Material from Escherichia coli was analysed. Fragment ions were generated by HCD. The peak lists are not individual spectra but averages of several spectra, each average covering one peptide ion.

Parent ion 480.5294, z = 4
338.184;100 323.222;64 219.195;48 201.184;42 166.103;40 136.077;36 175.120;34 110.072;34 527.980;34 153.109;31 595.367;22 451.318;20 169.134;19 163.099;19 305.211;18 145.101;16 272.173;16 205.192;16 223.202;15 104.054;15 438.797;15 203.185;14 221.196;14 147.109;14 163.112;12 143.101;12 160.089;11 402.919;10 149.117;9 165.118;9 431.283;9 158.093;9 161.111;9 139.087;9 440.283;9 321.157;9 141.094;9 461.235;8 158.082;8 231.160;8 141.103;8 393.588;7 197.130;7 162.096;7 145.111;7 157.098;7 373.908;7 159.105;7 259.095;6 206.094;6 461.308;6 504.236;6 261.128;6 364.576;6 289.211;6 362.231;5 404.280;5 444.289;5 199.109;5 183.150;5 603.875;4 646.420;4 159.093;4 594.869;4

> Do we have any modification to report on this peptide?
Yes, namely an iTRAQ 8-plex tag on the N-terminus and an iTRAQ 8-plex tag on K2.

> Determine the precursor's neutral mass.
Neutral mass: 1918.088 Da; formula: (m/z − 1.00728) × 4.

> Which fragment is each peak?
y1 +R (175.120), y2 +Y (338.184), b1 +[iTRAQ8plex]-R (461.308), b1++ (231.160), b4+++ +K[iTRAQ8plex]PE (373.908), b5++ +S (603.875), b5+++ (402.919), b8+++ +IFD (527.980), y1-NH3 (158.093), y2-NH3 (321.157), b2-NH3++ (438.797), b5-H2O++ (594.869), b5-NH3++ (595.367), immonium Y (136.077), whole tag (305.211)

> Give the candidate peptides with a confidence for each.
[iTRAQ8plex]-RK[iTRAQ8plex]PESIFDYR 99%

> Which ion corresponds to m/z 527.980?
m/z 527.980 is b8+++: the first 8 residues (RKPESIFD), charge 3+.